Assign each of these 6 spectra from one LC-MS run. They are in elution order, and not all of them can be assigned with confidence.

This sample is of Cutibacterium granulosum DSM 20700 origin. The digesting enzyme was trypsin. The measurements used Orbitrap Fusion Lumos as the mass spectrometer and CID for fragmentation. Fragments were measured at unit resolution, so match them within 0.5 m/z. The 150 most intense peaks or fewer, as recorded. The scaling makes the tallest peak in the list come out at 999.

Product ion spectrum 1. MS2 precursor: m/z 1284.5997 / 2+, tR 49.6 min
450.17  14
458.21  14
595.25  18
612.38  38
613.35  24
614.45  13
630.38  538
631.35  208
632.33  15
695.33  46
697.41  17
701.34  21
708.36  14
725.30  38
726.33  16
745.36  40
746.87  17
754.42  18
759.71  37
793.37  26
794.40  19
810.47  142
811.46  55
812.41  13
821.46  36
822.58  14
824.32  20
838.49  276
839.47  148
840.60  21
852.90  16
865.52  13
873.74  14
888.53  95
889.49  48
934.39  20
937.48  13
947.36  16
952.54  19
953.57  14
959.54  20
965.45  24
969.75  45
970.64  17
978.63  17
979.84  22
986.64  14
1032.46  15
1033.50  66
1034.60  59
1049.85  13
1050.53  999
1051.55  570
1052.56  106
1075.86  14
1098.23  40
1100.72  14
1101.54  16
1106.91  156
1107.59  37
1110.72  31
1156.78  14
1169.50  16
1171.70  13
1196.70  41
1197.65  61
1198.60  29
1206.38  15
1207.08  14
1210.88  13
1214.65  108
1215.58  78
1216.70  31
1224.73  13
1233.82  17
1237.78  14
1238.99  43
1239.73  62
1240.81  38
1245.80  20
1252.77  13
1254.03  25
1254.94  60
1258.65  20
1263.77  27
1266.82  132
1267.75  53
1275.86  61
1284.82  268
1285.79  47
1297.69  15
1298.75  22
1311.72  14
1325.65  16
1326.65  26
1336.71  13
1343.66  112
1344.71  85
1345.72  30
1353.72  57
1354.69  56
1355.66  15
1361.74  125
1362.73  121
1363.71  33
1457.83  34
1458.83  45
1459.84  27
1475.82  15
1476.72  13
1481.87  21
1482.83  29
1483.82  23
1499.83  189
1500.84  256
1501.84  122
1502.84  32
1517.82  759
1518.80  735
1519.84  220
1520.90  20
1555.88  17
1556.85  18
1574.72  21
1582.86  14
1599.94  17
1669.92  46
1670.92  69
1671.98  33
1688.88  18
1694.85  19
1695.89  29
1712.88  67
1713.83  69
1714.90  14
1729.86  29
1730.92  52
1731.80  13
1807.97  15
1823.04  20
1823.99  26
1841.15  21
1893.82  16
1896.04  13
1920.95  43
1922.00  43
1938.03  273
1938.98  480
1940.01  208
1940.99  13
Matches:
1) IIENC[Carbamidomethyl]AHPDFRPMLQ[Deamidated]DYYER [low, 55%]
2) IIENC[Carbamidomethyl]AHPDFRPMLQDYYER with an M+1 precursor [very low, 20%]
3) IIEN[Deamidated]C[Carbamidomethyl]AHPDFRPMLQDYYER [very low, 20%]
Neutral mass: 2567.185 Da
Fragment assignments, assuming the first:
1050.53  b9+
1518.80  y11+
1051.55  b9+ M+1
630.38  y4+ or b5+
1938.98  y15+
838.49  b7+
1500.84  y11-H2O+
1519.84  y11+ M+1
1940.01  y15+ M+1
1106.91  y17++
839.47  b7+ M+1
810.47  a7+
1501.84  y11-H2O+ M+1
1215.58  y9+
1712.88  y13-H2O+
1033.50  b9-NH3+
1730.92  y13+
745.36  y5+
821.46  b7-NH3+
1216.70  y9+ M+1
1823.99  b15+
701.34  b6+
822.58  b7-NH3+ M+1
1731.80  y13+ M+1

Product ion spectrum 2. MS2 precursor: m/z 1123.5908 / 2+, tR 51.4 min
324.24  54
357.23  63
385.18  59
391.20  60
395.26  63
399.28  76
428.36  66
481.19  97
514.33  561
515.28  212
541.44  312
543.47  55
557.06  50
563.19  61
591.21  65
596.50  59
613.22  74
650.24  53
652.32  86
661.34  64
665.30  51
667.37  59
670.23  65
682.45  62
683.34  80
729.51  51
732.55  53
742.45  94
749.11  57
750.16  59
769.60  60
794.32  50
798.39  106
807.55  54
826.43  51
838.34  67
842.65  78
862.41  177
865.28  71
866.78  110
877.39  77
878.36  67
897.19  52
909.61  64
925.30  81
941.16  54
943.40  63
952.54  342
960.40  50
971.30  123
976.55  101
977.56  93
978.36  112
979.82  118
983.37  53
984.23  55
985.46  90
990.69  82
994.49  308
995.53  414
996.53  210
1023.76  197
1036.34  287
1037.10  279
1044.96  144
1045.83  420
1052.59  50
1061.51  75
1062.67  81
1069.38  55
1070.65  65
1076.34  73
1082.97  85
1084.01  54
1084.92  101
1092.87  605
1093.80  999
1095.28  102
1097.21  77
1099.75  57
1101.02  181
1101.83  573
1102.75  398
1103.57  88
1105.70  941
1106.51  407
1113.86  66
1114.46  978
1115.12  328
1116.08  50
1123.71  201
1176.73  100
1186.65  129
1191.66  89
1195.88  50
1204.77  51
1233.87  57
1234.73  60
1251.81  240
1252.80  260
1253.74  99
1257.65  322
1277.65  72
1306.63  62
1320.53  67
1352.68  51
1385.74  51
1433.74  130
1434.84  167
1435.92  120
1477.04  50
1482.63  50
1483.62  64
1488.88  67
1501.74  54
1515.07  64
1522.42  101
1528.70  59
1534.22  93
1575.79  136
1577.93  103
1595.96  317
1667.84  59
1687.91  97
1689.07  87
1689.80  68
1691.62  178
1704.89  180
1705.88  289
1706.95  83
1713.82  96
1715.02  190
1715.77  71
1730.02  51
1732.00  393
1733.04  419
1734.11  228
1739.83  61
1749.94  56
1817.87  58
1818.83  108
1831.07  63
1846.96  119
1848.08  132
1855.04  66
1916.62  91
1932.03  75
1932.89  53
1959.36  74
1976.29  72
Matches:
1) LREDFGFEGTPVQVEIRPR with an M+1 precursor [high, 99%]
PTMs: none | Matched intensity: 30% | Bond coverage: 10 of 18 | Neutral mass: 2245.167 Da (M+1 peak)
Fragment assignments:
1093.80  y9+
1114.46  precursor-H2O++
514.33  b4+
1733.04  y15+ M+1
1732.00  y15+
541.44  y4+
994.49  b8+
1036.34  b18++
1251.81  y11+
515.28  b4+ M+1
1715.02  y15-NH3+
1704.89  b15+
1575.79  b14+
1848.08  y16+ M+1
1846.96  y16+
866.78  y15++
976.55  b8-H2O+
1176.73  y10-H2O+
1687.91  b15-NH3+
1689.07  b15-NH3+ M+1
399.28  b3+
428.36  y3+
661.34  b5+
769.60  y6+
1234.73  y11-NH3+
1817.87  b16+
1233.87  y11-H2O+

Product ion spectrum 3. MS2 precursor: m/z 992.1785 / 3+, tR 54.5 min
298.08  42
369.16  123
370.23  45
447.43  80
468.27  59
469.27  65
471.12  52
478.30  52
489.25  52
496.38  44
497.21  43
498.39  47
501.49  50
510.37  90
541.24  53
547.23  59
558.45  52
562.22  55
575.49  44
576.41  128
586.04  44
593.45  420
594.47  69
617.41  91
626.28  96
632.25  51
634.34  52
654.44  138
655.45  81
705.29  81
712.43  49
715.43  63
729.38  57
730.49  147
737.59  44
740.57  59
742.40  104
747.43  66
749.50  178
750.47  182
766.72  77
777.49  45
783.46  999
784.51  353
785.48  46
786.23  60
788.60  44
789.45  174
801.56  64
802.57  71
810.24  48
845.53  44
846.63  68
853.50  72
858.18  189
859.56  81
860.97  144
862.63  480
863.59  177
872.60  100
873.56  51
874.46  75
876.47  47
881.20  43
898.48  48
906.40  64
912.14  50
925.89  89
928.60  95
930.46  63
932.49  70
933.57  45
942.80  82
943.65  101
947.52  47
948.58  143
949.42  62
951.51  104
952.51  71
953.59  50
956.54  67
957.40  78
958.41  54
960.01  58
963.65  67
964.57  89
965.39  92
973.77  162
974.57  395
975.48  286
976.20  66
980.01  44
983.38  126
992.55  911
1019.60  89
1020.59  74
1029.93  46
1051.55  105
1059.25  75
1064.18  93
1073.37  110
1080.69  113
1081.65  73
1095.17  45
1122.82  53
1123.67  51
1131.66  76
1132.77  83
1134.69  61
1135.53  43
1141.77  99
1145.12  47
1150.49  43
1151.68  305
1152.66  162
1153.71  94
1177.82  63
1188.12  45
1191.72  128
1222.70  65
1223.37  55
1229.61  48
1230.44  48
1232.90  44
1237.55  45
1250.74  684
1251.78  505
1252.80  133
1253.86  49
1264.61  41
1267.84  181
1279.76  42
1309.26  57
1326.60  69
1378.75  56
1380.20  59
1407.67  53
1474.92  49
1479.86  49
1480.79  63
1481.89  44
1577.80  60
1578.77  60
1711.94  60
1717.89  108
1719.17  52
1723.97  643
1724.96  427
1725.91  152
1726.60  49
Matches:
1) RLEAALEPAEAVPFTDEDFAAHPHLVK with an M+1 precursor [high, 99%]
PTMs: none | Matched intensity: 41% | Bond coverage: 15 of 26 | Neutral mass: 2973.514 Da (M+1 peak)
Fragment assignments:
783.46  b7+
1250.74  b12+
1723.97  y15+
1251.78  b12+ M+1
862.63  y15++
1724.96  y15+ M+1
593.45  y5+
784.51  b7+ M+1
1151.68  b11+
789.45  b15-H2O++
1152.66  b11+ M+1
730.49  y6+
654.44  b6+
576.41  y5-NH3+ or b11++
1080.69  b10+
1051.55  b19++
951.51  b9+
872.60  y8+
510.37  y9++
1019.60  y9+
1081.65  b10+ M+1
952.51  b9+ M+1
594.47  y5+ M+1
801.56  y7+
1134.69  y10+
740.57  y13++
1378.75  y12+
873.56  y8+ M+1
1479.86  y13+
947.52  y17++
496.38  y4+
1135.53  y10+ M+1

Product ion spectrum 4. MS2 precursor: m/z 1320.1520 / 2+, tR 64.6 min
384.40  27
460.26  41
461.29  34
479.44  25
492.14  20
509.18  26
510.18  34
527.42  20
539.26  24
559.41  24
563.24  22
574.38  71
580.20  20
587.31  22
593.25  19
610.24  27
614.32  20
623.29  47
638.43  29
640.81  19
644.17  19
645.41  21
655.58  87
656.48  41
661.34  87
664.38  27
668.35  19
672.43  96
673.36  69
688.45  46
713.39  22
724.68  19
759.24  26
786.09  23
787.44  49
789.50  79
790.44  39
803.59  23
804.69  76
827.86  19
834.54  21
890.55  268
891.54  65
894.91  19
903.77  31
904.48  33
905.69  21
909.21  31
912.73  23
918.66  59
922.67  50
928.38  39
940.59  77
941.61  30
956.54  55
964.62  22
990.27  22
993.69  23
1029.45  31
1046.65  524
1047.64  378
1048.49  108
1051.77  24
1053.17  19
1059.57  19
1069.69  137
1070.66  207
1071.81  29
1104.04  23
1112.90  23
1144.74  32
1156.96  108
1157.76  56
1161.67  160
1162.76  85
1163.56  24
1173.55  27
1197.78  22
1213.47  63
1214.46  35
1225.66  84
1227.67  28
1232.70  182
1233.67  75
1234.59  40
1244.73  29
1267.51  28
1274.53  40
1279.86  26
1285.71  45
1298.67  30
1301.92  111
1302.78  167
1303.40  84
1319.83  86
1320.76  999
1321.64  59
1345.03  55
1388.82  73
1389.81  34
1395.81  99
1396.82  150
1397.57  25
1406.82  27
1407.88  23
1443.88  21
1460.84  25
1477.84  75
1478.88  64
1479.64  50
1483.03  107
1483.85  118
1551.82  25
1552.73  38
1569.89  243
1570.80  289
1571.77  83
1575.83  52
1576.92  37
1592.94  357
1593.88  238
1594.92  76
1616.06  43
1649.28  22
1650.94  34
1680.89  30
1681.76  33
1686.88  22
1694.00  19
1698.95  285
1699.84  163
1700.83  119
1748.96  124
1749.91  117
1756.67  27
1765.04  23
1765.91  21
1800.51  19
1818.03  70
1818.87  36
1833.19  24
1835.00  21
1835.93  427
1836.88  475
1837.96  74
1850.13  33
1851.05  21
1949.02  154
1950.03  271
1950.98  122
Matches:
1) NVLYTVIHESSYADGVTTNWAAAR with an M+1 precursor [high, 98%]
PTMs: none | Matched intensity: 51% | Bond coverage: 12 of 23 | Neutral mass: 2638.289 Da (M+1 peak)
Fragment assignments:
1046.65  y10+
1836.88  y17+ M+1
1835.93  y17+
1047.64  y10+ M+1
1592.94  b14+
1570.80  y15+ M+1
1698.95  y16+
890.55  y8+
1569.89  y15+
1593.88  b14+ M+1
1232.70  y12+
1699.84  y16+ M+1
1161.67  y11+
1949.02  y18+
1069.69  b9+
1748.96  b16+
1749.91  b16+ M+1
1395.81  y13+
672.43  b6-H2O+
1162.76  y11+ M+1
1225.66  b11-H2O+
789.50  y7+
940.59  b8+
1477.84  b13+
1233.67  y12+ M+1
1388.82  b12-H2O+
891.54  y8+ M+1
1478.88  b13+ M+1
1213.47  y22++
918.66  y17++
1575.83  b14-NH3+
922.67  b8-H2O+
688.45  y6+
790.44  y7+ M+1
1576.92  b14-NH3+ M+1
1850.13  b17+
1680.89  y16-H2O+
941.61  b8+ M+1
1406.82  b12+
1551.82  y15-H2O+
1460.84  b13-NH3+
1051.77  b9-H2O+
1407.88  b12+ M+1
803.59  b7+
1851.05  b17+ M+1

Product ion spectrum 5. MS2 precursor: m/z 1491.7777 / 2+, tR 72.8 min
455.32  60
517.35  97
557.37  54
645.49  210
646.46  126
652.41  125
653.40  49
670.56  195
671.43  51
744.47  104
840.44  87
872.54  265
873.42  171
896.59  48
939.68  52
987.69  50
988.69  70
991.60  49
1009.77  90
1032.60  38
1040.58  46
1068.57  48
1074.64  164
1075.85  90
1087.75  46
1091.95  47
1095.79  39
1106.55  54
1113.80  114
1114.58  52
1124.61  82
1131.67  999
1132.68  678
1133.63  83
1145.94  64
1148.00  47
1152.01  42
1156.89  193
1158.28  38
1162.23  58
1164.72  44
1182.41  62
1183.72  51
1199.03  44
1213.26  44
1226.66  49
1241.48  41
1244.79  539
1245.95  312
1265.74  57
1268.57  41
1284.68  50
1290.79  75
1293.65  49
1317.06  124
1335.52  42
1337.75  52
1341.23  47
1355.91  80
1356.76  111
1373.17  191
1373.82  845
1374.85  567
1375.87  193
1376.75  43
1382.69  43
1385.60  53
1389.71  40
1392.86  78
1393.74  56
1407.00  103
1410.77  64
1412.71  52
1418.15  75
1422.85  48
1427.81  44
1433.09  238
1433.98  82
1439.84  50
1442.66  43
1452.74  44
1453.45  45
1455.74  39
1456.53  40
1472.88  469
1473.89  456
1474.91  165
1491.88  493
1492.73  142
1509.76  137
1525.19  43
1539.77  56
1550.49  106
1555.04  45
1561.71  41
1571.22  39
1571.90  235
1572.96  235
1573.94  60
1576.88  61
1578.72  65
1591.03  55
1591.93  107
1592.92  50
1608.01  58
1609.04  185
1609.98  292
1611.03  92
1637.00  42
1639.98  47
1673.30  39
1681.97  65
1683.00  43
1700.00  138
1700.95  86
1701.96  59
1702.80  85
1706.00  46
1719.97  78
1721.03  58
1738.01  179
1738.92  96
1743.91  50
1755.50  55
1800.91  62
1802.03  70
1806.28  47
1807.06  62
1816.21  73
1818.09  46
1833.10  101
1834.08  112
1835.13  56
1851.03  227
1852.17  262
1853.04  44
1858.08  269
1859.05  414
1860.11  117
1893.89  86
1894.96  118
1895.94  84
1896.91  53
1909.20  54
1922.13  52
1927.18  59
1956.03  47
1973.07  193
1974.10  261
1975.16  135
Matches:
1) AVLDTGLPELDGTQVVELGSDQVQIQTR with an M+1 precursor [high, 99%]
PTMs: none | Matched intensity: 57% | Bond coverage: 17 of 27 | Neutral mass: 2981.541 Da (M+1 peak)
Fragment assignments:
1131.67  y10+
1373.82  y12+
1132.68  y10+ M+1
1374.85  y12+ M+1
1244.79  y11+
1472.88  y13+
1473.89  y13+ M+1
1245.95  y11+ M+1
1858.08  y17+
872.54  y7+
1852.17  b18+ M+1
1974.10  y18+ M+1
1571.90  y14+
1572.96  y14+ M+1
1851.03  b18+
645.49  y5+
670.56  b7+
1156.89  y21++
1973.07  y18+
1609.04  b16+
1738.01  b17+
873.42  y7+ M+1
1074.64  y9+
1700.00  y15+
1509.76  b15+
652.41  b7-H2O+
1356.76  y12-NH3+
1591.93  b16-NH3+
744.47  y6+
1833.10  b18-H2O+
517.35  y4+
1738.92  b17+ M+1
1009.77  b10+
1700.95  y15+ M+1
1124.61  b11+
1392.86  b14-H2O+
1719.97  b17-H2O+
1681.97  y15-H2O+
1410.77  b14+
1591.03  b16-H2O+
557.37  b6+
671.43  b7+ M+1
1592.92  b16-NH3+ M+1
987.69  y8+
653.40  b7-H2O+ M+1
991.60  b10-H2O+
896.59  b9+
1956.03  y18-NH3+
1213.26  y22++

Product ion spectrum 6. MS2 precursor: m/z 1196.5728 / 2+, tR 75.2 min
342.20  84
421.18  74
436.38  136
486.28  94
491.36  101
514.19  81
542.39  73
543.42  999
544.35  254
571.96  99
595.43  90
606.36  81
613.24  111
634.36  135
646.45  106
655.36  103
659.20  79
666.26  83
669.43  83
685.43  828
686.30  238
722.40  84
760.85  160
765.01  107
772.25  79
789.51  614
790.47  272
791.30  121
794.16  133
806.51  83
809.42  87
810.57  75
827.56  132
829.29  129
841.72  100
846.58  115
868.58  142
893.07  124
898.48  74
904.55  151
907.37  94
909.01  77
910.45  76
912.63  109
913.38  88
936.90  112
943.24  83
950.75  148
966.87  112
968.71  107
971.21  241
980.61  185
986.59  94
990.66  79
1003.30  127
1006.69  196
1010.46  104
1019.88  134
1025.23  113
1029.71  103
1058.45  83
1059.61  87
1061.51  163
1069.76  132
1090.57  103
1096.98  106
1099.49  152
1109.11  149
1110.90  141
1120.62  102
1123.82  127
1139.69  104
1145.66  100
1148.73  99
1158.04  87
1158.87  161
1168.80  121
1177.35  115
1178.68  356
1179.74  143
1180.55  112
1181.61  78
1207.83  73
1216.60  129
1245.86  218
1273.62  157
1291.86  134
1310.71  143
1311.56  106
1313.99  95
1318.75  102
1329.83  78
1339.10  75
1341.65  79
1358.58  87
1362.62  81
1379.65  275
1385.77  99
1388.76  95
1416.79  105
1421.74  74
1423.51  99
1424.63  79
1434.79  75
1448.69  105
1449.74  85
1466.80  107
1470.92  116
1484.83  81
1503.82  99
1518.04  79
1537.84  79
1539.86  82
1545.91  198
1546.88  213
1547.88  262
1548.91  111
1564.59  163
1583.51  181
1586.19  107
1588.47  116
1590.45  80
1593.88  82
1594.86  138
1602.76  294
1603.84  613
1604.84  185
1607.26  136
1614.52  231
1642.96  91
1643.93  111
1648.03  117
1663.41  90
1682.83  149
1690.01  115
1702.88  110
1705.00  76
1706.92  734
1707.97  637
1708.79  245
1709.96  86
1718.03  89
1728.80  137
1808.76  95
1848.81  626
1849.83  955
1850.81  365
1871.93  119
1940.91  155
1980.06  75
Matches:
1) MRNPADIEC[Carbamidomethyl]WLTDMDGVLVR with an M+1 precursor [medium, 65%]
2) other [very low, 35%]
Neutral mass: 2391.131 Da (M+1 peak)
Fragment assignments:
543.42  y5+
685.43  b6+
1706.92  y14+
1707.97  y14+ M+1
1848.81  b15+
789.51  y7+
1602.76  b13+
790.47  y7+ M+1
544.35  y5+ M+1
686.30  b6+ M+1
1273.62  b10+
904.55  y8+
486.28  y4+
1059.61  a9+ or b18++
1593.88  y13+
910.45  b8-NH3+
542.39  a5+